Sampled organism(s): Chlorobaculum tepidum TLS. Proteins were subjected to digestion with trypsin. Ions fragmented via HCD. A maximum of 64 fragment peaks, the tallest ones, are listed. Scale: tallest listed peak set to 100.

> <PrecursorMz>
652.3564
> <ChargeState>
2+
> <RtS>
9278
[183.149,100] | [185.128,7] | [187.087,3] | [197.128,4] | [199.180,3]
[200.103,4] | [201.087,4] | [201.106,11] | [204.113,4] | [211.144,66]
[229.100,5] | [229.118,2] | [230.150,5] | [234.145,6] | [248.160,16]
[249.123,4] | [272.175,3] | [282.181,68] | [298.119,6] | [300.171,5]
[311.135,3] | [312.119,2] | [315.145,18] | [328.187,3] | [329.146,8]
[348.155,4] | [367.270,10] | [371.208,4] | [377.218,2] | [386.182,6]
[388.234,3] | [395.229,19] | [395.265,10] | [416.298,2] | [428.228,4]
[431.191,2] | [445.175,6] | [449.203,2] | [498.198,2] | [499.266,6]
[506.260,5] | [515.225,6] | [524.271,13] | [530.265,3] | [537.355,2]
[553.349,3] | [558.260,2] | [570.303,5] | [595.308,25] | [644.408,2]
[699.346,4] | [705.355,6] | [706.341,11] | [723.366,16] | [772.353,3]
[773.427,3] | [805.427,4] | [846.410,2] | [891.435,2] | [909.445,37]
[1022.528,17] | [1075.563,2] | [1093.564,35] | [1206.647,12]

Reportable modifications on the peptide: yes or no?
No, nothing to report.

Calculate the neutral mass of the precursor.
Applying (m/z − 1.00728) × 2 yields 1302.698 Da.

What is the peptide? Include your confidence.
PLALWQAEFTK (confidence 99%)

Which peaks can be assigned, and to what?
183.15 is a2, 185.13 is internal-LA, 200.10 is internal-QA, 201.09 is internal-AE, 211.14 is b2, 230.15 is y2-18, 248.16 is y2, 249.12 is internal-FT, 272.18 is internal-LW-28, 282.18 is b3, 300.17 is internal-LW, 311.14 is internal-QAE-18, 315.15 is internal-WQ, 329.15 is internal-QAE, 348.16 is internal-AEF, 367.27 is a4, 371.21 is internal-ALW, 377.22 is y3-18, 386.18 is internal-WQA, 395.23 is y3, 395.27 is b4, 428.23 is internal-LWQ, 449.20 is internal-AEFT, 499.27 is internal-ALWQ, 506.26 is y4-18, 515.23 is internal-WQAE, 524.27 is y4, 595.31 is y5, 705.36 is y6-18, 706.34 is y6-17, 723.37 is y6, 891.44 is y7-18, 909.45 is y7, 1022.53 is y8, 1075.56 is y9-18, 1093.56 is y9, 1206.65 is y10

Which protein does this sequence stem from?
Porphobilinogen deaminase (hemC, Q8KCJ4), residues 13 to 23.

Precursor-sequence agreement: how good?
The deviation from the calculated m/z of 652.3559 is +0.8 ppm.